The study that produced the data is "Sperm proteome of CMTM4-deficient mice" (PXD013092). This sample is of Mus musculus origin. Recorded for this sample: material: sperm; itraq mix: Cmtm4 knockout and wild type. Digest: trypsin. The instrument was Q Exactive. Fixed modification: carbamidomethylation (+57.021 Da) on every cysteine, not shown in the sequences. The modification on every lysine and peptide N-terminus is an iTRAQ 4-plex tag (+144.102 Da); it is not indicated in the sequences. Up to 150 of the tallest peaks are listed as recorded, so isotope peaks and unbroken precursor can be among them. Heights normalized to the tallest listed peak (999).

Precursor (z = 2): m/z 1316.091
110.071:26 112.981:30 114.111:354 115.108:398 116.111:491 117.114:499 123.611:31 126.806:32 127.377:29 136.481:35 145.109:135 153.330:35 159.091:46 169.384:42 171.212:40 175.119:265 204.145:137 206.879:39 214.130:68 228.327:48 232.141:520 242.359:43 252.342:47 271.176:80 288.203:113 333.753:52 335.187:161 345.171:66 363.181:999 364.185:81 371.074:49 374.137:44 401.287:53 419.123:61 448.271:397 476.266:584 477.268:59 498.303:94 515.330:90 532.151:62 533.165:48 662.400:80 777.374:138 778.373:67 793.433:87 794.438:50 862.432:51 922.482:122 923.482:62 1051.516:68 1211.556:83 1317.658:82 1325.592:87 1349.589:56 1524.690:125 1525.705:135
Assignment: SMIWDNTDAQNCEEMFNLLR
Est. probability: 99%
Mods: only the fixed ones
Formula: C108[13C]3H171N30[15N]O37S3
Monoisotopic mass: 2630.1685 Da
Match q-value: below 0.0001
Source protein: Maestro heat-like repeat-containing protein family member 2B (Mroh2b, Q7M6Y6)
Location: 871-890
Measured neutral mass: 2630.167 Da
Stretches of unproven order: W4-D5, N6-D8, A9-Q10
Fragment matches: 175.12 is y1; 288.20 is y2; 401.29 is y3; 515.33 is y4; 662.40 is y5; 793.43 is y6; 922.48 is y7; 1051.52 is y8; 1211.56 is y9; 1325.59 is y10; 1524.69 is y12; 232.14 is b1; 363.18 is b2; 476.27 is b3; 777.37 is b5; 271.18 is y2-NH3; 498.30 is y4-NH3; 345.17 is b2-H2O; 204.15 is a1; 335.19 is a2; 448.27 is a3; 419.12 is int(CEE); 533.17 is int(NCEE); 159.09 is W immonium; 145.11 is intact tag; 114.11 is reporter ion; 115.11 is reporter ion; 116.11 is reporter ion; 117.11 is reporter ion; 364.19 is b2 13C; 477.27 is b3 13C; 778.37 is b5 13C; 794.44 is y6 13C; 923.48 is y7 13C; 1525.71 is y12 13C